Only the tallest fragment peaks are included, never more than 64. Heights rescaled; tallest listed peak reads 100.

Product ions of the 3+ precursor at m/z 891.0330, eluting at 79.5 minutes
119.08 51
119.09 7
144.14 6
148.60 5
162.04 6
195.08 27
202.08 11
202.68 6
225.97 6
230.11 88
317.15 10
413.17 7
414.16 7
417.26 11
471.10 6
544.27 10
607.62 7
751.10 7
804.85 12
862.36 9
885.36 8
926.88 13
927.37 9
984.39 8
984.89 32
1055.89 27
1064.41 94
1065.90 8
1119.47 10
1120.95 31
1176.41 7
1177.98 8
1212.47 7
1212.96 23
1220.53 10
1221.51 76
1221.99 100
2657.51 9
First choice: TQSNIC[+57.0215]DEDSATETC[+57.0215]YTYDRNK - confident
Modifications: carbamidomethylation on C6 and carbamidomethylation on C15
Molecular formula: C106H163N31O46S2
Error: -1.4 ppm
What each peak is:
119.08 51 ?
119.09 7 ?
144.14 6 ?
148.60 5 ?
162.04 6 ?
195.08 27 ?
202.08 11 SN internal
202.68 6 ?
225.97 6 ?
230.11 88 b2
317.15 10 b3
413.17 7 b4-18
414.16 7 b4-17
417.26 11 y3
471.10 6 ?
544.27 10 b5
607.62 7 ?
751.10 7 ?
804.85 12 y13(2+)
862.36 9 y14(2+)
885.36 8 p-17(3+)
926.88 13 y15(2+)
927.37 9 ?
984.39 8 y16(2+)
984.89 32 ?
1055.89 27 y17-17(2+)
1064.41 94 y17(2+)
1065.90 8 ?
1119.47 10 y8
1120.95 31 y18(2+)
1176.41 7 ?
1177.98 8 y19(2+)
1212.47 7 y20-18(2+)
1212.96 23 y20-17(2+)
1220.53 10 y9
1221.51 76 y20(2+)
1221.99 100 ?
2657.51 9 ?

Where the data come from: The sample was taken from Homo sapiens. Conditions of this sample: material: colorectal tissue, microdissected cells (FFPE); clinical group: normal mucosa. Note that fragmentation was by HCD.